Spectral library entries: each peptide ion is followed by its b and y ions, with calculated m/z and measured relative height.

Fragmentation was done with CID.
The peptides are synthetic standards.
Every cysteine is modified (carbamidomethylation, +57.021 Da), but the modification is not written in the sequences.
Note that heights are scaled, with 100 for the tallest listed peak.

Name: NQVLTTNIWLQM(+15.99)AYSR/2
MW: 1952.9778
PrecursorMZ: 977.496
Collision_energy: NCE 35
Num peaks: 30
342.177 16 b3+
425.214 12 y3+
455.261 7 b4+
496.251 16 y4+
535.758 1 y8++
556.309 3 b5+
592.300 1 y9++
643.287 22 y5+
649.322 1 y10++
657.357 4 b6+
750.369 2 y12++
771.345 48 y6+
771.400 48 b7+
856.445 9 y14++
884.429 80 y7+
884.484 80 b8+
1070.509 100 y8+
1070.563 100 b9+
1183.593 37 y9+
1183.647 37 b10+
1297.636 19 y10+
1311.706 11 b11+
1398.683 18 y11+
1458.741 8 b12+
1499.731 26 y12+
1529.778 10 b13+
1612.815 14 y13+
1692.841 12 b14+
1711.884 6 y14+
1779.873 4 b15+

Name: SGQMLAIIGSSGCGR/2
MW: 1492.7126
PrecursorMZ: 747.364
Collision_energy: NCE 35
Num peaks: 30
232.140 6 y2+
273.119 1 b3+
392.171 2 y3+
397.185 1 y8++
404.160 1 b4+
449.193 10 y4+
489.245 2 y10++
517.244 100 b5+
536.225 8 y5+
545.787 2 y11++
588.281 6 b6+
611.308 6 y12++
623.257 14 y6+
675.337 5 y13++
680.278 27 y7+
703.848 9 y14++
793.362 9 y8+
814.449 33 b8+
871.471 18 b9+
906.446 4 y9+
958.503 20 b10+
977.483 6 y10+
1045.535 10 b11+
1090.567 1 y11+
1102.556 70 b12+
1221.608 2 y12+
1262.587 3 b13+
1319.608 2 b14+
1349.666 1 y13+
1406.688 1 y14+

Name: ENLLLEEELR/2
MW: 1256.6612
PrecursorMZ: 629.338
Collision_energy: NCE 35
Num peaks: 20
244.093 6 b2+
288.203 9 y2+
357.177 15 b3+
394.711 1 y6++
417.246 13 y3+
451.253 3 y7++
470.261 14 b4+
507.795 24 y8++
546.288 46 y4+
564.817 2 y9++
583.345 16 b5+
675.331 100 y5+
712.388 5 b6+
788.415 92 y6+
841.430 3 b7+
901.499 33 y7+
970.473 3 b8+
1014.583 12 y8+
1083.557 3 b9+
1128.626 1 y9+

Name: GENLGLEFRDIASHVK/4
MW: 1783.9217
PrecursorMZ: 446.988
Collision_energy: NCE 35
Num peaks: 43
128.418 1 y3+++
147.113 1 y1+
157.429 1 y4+++
181.108 1 y5+++
187.071 10 b2+
192.124 1 y3++
218.803 1 y6+++
246.181 1 y2+
257.145 1 y7+++
271.158 1 y5++
301.114 4 b3+
327.700 5 y6++
358.201 6 y9+++
383.240 1 y3+
385.214 1 y7++
401.216 4 y10+++
414.198 7 b4+
438.910 10 y11+++
463.264 1 y8++
470.272 3 y4+
471.220 2 b5+
495.612 21 y13+++
508.762 2 b9++
533.626 100 y14+++
536.799 10 y9++
541.309 4 y5+
546.946 1 b15+++
566.275 2 b10++
576.641 1 y15+++
584.304 2 b6+
601.320 20 y10++
622.817 1 b11++
654.393 1 y6+
657.862 5 y11++
658.336 5 b12++
686.373 41 y12++
713.346 1 b7+
742.915 1 y13++
769.420 1 y7+
819.915 1 b15++
860.415 1 b8+
864.457 1 y15++
1131.543 1 b10+

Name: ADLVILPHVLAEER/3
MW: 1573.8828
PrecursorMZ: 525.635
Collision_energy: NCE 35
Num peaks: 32
175.119 1 y1+
187.071 2 b2+
217.106 1 y3++
300.155 11 b3+
304.162 1 y2+
309.166 1 y5++
399.224 19 b4+
427.230 11 y7++
430.255 3 b8++
433.204 2 y3+
475.756 14 y8++
504.241 11 y4+
512.308 9 b5+
532.298 14 y9++
536.332 1 b10++
571.850 1 b11++
588.840 100 y10++
617.325 3 y5+
625.392 5 b6+
636.372 1 b12++
638.375 48 y11++
694.917 30 y12++
700.893 1 b13++
716.394 1 y6+
722.445 1 b7+
752.430 3 y13++
853.453 1 y7+
859.504 1 b8+
950.505 1 y8+
958.572 1 b9+
1071.656 1 b10+
1142.693 1 b11+

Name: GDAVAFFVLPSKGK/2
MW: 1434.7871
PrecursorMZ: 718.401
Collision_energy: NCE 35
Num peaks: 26
204.134 1 y2+
244.093 10 b3+
332.229 3 y3+
343.161 6 b4+
364.737 1 y7++
414.198 10 b5+
419.261 4 y4+
511.805 3 y9++
516.314 100 y5+
561.267 13 b6+
616.837 1 b12++
629.398 60 y6+
645.348 1 b13++
708.335 9 b7+
728.466 41 y7+
807.404 19 b8+
875.535 81 y8+
920.488 28 b9+
1017.540 1 b10+
1022.603 69 y9+
1093.641 57 y10+
1104.572 1 b11+
1192.709 2 y11+
1232.667 2 b12+
1263.746 1 y12+
1289.689 3 b13+